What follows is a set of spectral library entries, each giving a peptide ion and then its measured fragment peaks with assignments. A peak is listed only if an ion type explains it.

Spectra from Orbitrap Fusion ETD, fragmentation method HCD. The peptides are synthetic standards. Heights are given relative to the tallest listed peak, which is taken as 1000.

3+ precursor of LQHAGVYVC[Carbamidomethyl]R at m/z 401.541
110.07 <136> <imm. H>,
133.04 <29> <imm. C(cam)>,
136.08 <773> <imm. Y>,
158.09 <32> <y1-NH3>,
175.12 <209> <y1>,
209.10 <93> <internal-HA>,
217.61 <40> <y3²⁺>,
235.14 <151> <internal-VY-CO>,
242.15 <24> <b2>,
260.11 <31> <internal-VC[Carbamidomethyl]>,
263.14 <34> <internal-VY>,
266.12 <126> <internal-QH>,
299.14 <74> <y4²⁺>,
318.12 <201> <y2-NH3>,
335.15 <733> <y2>,
361.20 <24> <b3-H2O>,
365.20 <73> <internal-HAGV>,
379.21 <146> <b3>,
394.18 <31> <internal-QHAG>,
417.19 <52> <y3-NH3>,
434.22 <1000> <y3>,
450.24 <53> <b4>,
479.27 <52> <a5>,
481.24 <43> <y8²⁺>,
490.24 <25> <b5-NH3>,
507.27 <314> <b5>,
578.34 <124> <a6>,
580.26 <33> <y4-NH3>,
589.31 <24> <b6-NH3>,
597.28 <812> <y4>,
606.34 <297> <b6>,
696.35 <40> <y5>,
753.37 <131> <y6>,
769.40 <61> <b7>,
824.41 <158> <y7>
P(correct): 99%

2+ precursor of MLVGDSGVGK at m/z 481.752
104.05 <146> <imm. M>,
129.10 <20> <y1-H2O>,
147.11 <12> <y1>,
185.16 <46> <internal-LV-CO>,
186.12 <15> <y2-H2O>,
204.13 <87> <y2>,
213.16 <21> <internal-LV>,
217.14 <1000> <a2>,
244.13 <20> <internal-SGV>,
245.13 <374> <b2>,
272.12 <14> <internal-VGD>,
303.20 <38> <y3>,
317.11 <14> <internal-GDSG>,
344.20 <25> <b3>,
359.69 <20> <y8²⁺>,
360.23 <35> <y4>,
447.25 <163> <y5>,
562.28 <52> <y6>,
601.29 <14> <y7-H2O>,
619.30 <462> <y7>,
700.36 <31> <y8-H2O>,
718.37 <835> <y8>,
831.46 <160> <y9>
P(correct): 99%

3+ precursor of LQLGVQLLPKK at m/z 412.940
101.07 <120> <imm. Q>,
129.10 <372> <y1-H2O>,
130.09 <71> <y1-NH3>,
147.11 <137> <y1>,
157.10 <42> <internal-GV>,
171.11 <61> <internal-LG>,
183.15 <256> <internal-LP-CO>,
211.14 <79> <internal-LP>,
214.15 <106> <a2>,
225.12 <162> <b2-NH3>,
226.15 <430> <internal-PK>,
228.13 <46> <internal-VQ>,
242.15 <389> <b2>,
270.18 <57> <internal-LGV>,
275.21 <124> <y2>,
285.16 <89> <internal-GVQ>,
299.17 <42> <internal-QLG>,
339.24 <34> <internal-LPK>,
354.25 <41> <y3-H2O>,
355.23 <177> <b3>,
363.75 <50> <y6²⁺>,
372.26 <1000> <y3>,
398.24 <154> <internal-QLGV>,
441.79 <91> <y8²⁺>,
483.33 <65> <a5>,
485.34 <268> <y4>,
494.30 <33> <b5-NH3>,
498.33 <116> <y9²⁺>,
511.32 <171> <b5>,
553.85 <127> <y10-NH3²⁺>,
598.43 <248> <y5>,
621.37 <38> <b6-H2O>,
622.36 <78> <b6-NH3>,
639.38 <60> <b6>,
709.46 <183> <y6-NH3>,
726.49 <209> <y6>,
734.45 <37> <b7-H2O>,
752.47 <32> <b7>,
825.56 <40> <y7>,
865.55 <38> <b8>,
882.58 <202> <y8>
P(correct): 99%

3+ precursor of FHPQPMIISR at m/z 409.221
110.07 <356> <imm. H>,
120.08 <684> <imm. F>,
158.09 <103> <y1-NH3>,
175.12 <538> <y1>,
245.12 <239> <y2-NH3>,
262.15 <313> <y2>,
285.13 <319> <b2>,
304.15 <244> <b5²⁺>,
375.23 <823> <y3>,
454.21 <109> <internal-PQPM>,
488.32 <1000> <y4>,
510.25 <708> <b4>,
607.30 <145> <b5>,
619.35 <148> <y5>,
716.41 <101> <y6>,
738.34 <136> <b6>
P(correct): 99%

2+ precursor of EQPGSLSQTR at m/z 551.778
102.05 <50> <a1>,
155.08 <33> <internal-PG>,
175.12 <13> <y1>,
224.10 <12> <internal-PGS-H2O>,
230.11 <16> <a2>,
240.10 <215> <b2-H2O>,
241.08 <68> <b2-NH3>,
242.11 <33> <internal-PGS>,
258.11 <148> <b2>,
276.17 <19> <y2>,
337.19 <23> <y6-H2O²⁺>,
355.20 <11> <internal-PGSL>,
404.22 <21> <y3>,
414.22 <100> <y8-H2O²⁺>,
423.23 <901> <y8²⁺>,
478.25 <15> <y9-H2O²⁺>,
491.26 <123> <y4>,
604.34 <78> <y5>,
691.37 <89> <y6>,
748.39 <148> <y7>,
827.43 <22> <y8-H2O>,
828.43 <19> <y8-NH3>,
845.45 <1000> <y8>
P(correct): 99%

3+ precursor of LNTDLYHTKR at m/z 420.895
110.07 <472> <imm. H>,
136.08 <383> <imm. Y>,
175.12 <452> <y1>,
188.10 <73> <internal-NT-CO>,
189.09 <51> <internal-TD-CO>,
200.14 <68> <a2>,
211.11 <232> <b2-NH3>,
216.10 <66> <internal-NT>,
217.08 <138> <internal-TD>,
228.13 <261> <b2>,
239.11 <41> <internal-HT>,
271.16 <310> <y4²⁺>,
301.13 <47> <internal-YH>,
303.21 <64> <y2>,
313.11 <144> <internal-NTD-H2O>,
330.17 <155> <internal-TDL>,
331.12 <275> <internal-NTD>,
352.69 <367> <y5²⁺>,
404.26 <498> <y3>,
409.24 <693> <y6²⁺>,
427.18 <43> <b4-NH3>,
457.74 <45> <y7-H2O²⁺>,
466.75 <298> <y7²⁺>,
508.27 <222> <y8-H2O²⁺>,
517.28 <866> <y8²⁺>,
523.31 <63> <y4-H2O>,
541.32 <815> <y4>,
565.29 <638> <y9-H2O²⁺>,
565.78 <1000> <y9-NH3²⁺>,
574.30 <624> <y9²⁺>,
704.38 <740> <y5>,
817.47 <342> <y6>,
932.50 <273> <y7>
P(correct): 99%